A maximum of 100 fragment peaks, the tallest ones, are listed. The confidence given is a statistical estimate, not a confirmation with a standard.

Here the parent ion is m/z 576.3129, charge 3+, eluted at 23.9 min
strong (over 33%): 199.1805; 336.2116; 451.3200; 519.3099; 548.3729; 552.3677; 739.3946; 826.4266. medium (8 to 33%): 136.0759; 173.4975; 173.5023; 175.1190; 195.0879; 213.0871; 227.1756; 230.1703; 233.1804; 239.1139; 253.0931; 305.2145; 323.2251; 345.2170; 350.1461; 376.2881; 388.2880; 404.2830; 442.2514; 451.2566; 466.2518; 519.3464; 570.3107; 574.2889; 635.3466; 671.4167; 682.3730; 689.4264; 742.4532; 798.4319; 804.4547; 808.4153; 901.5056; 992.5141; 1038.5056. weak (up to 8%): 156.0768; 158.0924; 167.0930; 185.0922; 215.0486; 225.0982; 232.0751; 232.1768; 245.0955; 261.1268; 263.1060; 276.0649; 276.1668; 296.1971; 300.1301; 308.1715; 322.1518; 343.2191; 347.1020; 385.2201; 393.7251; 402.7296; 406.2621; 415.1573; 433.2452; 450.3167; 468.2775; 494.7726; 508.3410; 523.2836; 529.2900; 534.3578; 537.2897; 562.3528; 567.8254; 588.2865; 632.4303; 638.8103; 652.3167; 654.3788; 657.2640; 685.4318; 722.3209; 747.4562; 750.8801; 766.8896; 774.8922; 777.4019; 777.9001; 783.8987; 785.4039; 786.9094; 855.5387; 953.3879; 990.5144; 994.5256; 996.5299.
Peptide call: [TMTpro]-VDYGSPDHTK[TMTpro]
Confidence: almost certain
Other candidates: none found
Modifications: a TMTpro tag on the N-terminus and a TMTpro tag on K10 | Calculated monoisotopic mass: 1725.9183 Da | Share of listed intensity explained: 56% | Backbone bonds with an ion: 9 of 9 | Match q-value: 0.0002 | From protein: Thioredoxin-like protein (Txnl4b, A0ABK0LW60) | Position in protein: 106-115 | Residues whose order the peaks leave open: none
Fragment ions: 136.0759: imm(Y), 185.0922: internal SP, 213.0871: internal PD, 225.0982: internal DH-28, 239.1139: internal HT, 253.0931: internal DH, 305.2145: tag ion, 336.2116: y3-18^2, 345.2170: y3^2, 350.1461: internal PDH, 376.2881: a1, 393.7251: y4-18^2, 402.7296: y4^2, 404.2830: b1, 442.2514: y5-18^2, 451.2566: y5^2, 451.3200: y1, 494.7726: y6^2, 519.3099: b2, 523.2836: y7^2, 534.3578: y2-18, 552.3677: y2, 570.3107: precursor-18^3, 588.2865: b8^2, 638.8103: b9^2, 654.3788: a3, 671.4167: y3-18, 682.3730: b3, 689.4264: y3, 739.3946: b4, 798.4319: a5, 804.4547: y4, 808.4153: b5-18, 826.4266: b5, 901.5056: y5, 1038.5056: b7

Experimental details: The sample analysed here came from Rattus norvegicus. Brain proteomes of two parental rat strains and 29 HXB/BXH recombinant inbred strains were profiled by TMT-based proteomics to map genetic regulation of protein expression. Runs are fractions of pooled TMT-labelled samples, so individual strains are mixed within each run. Sample details: material: whole brain. The enzyme used for digestion was trypsin. Instrument: Orbitrap Fusion; fragmentation: HCD.